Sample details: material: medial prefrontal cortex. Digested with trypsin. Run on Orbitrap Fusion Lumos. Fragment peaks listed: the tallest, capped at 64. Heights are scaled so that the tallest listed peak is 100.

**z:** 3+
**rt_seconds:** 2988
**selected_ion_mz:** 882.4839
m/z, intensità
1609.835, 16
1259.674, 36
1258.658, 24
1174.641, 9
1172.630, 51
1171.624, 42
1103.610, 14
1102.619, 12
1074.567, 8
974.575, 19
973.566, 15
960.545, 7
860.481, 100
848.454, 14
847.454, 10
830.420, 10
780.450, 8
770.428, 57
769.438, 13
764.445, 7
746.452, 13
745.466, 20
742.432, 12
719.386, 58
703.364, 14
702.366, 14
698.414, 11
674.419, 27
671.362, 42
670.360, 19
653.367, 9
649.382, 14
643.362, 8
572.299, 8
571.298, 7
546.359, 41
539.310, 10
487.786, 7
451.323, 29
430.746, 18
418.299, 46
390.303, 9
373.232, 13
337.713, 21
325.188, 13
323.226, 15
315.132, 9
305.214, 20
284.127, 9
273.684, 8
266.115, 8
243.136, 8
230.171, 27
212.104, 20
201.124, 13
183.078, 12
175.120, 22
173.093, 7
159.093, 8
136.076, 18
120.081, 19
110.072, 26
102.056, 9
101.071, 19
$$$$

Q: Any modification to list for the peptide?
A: Yes, a TMTpro tag on the N-terminus.

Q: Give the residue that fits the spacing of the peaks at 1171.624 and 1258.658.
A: gap=87.034; residue=serine (S); residue mass=87.032

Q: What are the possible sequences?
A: {"[TMTpro]-LQQADIEATLSPNLQPLGNYR": "very high"}

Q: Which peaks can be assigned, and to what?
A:
ion	m/z
imm Q	101.071
imm E	102.056
imm Y	136.076
y1	175.120
cleaved tag	305.214
internal QAD	315.132
internal PNL	325.188
a1	390.303
b1	418.299
b2	546.359
b3	674.419
y6-NH3	702.366
y6	719.386
y7-NH3	830.420
y7	847.454
b5	860.481
b6	973.566
y9	1074.567
b7	1102.619
y10	1171.624
y10 M+1	1172.630
y11	1258.658